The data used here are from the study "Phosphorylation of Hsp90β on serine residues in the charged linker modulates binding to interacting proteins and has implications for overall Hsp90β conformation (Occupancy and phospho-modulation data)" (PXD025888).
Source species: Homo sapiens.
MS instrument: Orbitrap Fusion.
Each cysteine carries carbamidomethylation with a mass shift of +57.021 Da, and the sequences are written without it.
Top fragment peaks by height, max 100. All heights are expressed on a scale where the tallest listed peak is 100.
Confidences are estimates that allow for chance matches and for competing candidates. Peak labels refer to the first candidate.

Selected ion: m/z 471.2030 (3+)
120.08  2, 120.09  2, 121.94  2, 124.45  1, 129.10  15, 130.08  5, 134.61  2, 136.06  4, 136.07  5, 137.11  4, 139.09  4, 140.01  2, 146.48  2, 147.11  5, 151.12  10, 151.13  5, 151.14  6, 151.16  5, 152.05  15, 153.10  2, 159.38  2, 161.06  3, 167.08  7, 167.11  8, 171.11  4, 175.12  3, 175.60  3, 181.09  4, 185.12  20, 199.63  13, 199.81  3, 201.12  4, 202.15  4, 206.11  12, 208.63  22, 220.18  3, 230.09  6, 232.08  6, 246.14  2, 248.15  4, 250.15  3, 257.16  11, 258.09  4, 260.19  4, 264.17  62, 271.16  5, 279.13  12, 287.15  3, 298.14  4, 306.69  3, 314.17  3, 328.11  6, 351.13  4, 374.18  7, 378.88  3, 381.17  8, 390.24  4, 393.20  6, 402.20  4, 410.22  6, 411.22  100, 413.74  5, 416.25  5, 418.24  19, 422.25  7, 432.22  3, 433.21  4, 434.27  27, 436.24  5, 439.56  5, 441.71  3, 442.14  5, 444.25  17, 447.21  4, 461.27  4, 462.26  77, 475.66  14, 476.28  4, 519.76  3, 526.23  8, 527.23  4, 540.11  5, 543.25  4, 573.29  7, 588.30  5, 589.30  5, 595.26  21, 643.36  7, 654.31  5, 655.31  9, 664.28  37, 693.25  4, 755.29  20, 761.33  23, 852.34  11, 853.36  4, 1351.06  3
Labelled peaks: {"185.12": "y1", "314.17": "y2", "411.22": "y3", "206.11": "y3^2+", "693.25": "y5", "475.66": "y7^2+", "351.13": "y8^3+", "264.17": "b2", "462.26": "b4", "167.11": "y1-H2O", "393.20": "y3-H2O", "595.26": "y5-H3PO4", "298.14": "y5-H3PO4^2+", "755.29": "y6-H3PO4", "852.34": "y7-H3PO4", "444.25": "b4-H2O", "271.16": "b5-H2O^2+", "434.27": "a4", "230.09": "internal-PC-CO", "258.09": "internal-PC", "540.11": "internal-PCS(ph)D", "853.36": "y7-H3PO4 isotope"}
Shortlist:
1) R(+10)PPTPCS(ph)DPER(+10) (prob. 0.99)
Chemical formula: C41[13C]12H87N10[15N]8O22PS
Theoretical neutral mass: 1410.5866 Da
Taxon: Homo sapiens
Observed mass: 1410.587 Da